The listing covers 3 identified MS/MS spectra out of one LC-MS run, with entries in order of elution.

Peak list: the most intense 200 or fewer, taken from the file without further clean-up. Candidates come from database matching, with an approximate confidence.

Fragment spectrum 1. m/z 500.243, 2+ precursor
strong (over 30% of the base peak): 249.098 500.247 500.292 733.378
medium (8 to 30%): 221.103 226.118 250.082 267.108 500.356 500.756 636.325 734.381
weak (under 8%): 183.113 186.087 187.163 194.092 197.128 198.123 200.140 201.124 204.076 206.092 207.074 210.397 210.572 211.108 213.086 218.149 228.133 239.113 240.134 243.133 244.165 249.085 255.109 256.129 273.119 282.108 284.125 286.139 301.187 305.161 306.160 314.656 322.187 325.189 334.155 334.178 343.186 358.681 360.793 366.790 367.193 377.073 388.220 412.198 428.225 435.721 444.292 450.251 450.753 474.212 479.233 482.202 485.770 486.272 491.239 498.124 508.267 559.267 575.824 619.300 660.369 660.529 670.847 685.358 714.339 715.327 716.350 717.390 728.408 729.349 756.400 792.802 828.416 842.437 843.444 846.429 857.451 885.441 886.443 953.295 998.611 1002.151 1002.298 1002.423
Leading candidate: EHPQWFR
Estimated confidence: confident, 99%
Peak labels: 198.123 (int PQ-28), 226.118 (int PQ), 239.113 (a2), 249.098 (b2-18), 267.108 (b2), 305.161 (y2-17), 306.160 (int WF-28), 322.187 (y2), 334.155 (int WF), 358.681 (y5-17^2), 367.193 (y5^2), 412.198 (int PQW), 435.721 (y6^2), 474.212 (b4-18), 491.239 (prec-18^2), 500.247 (prec^2), 508.267 (y3), 559.267 (int PQWF), 619.300 (y4-17), 636.325 (y4), 716.350 (y5-17), 733.378 (y5), 734.381 (y5 M+1)

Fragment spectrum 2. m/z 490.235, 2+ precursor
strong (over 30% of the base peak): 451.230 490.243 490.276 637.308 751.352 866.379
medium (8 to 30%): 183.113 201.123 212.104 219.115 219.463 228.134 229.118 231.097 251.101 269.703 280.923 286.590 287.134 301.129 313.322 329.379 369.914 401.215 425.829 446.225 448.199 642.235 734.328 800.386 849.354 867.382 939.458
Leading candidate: IDNWFER
Estimated confidence: confident, 99%
Peak labels: 201.123 (a2), 229.118 (b2), 287.134 (y2-17), 301.129 (int NW), 448.199 (int NWF), 451.230 (y3), 637.308 (y4), 734.328 (y5-17), 751.352 (y5), 849.354 (y6-17), 866.379 (y6), 867.382 (y6 M+1)

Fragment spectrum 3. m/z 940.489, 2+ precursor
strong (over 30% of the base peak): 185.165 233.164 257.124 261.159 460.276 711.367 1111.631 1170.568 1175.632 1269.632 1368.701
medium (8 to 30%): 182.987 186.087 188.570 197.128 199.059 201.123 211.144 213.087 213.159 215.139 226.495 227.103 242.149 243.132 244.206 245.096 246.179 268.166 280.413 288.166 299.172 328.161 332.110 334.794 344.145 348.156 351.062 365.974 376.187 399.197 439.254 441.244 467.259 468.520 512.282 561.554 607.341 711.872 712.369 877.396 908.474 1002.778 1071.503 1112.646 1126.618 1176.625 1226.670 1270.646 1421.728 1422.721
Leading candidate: AAAGQIVVVDDFSFEAIK
Estimated confidence: fairly confident, 90%
Peak labels: 399.197 (b5), 460.276 (y4), 512.282 (b6), 607.341 (y5), 1071.503 (y9), 1170.568 (y10), 1269.632 (y11), 1270.646 (y11 M+1), 1368.701 (y12)

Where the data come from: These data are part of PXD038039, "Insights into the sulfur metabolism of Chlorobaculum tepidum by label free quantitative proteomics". Taxon: Chlorobaculum tepidum TLS. Experimental condition: material: whole cell lysate; time: 20 hours post incubation. The peptides come from proteins digested with trypsin. MS2 fragmentation method: HCD.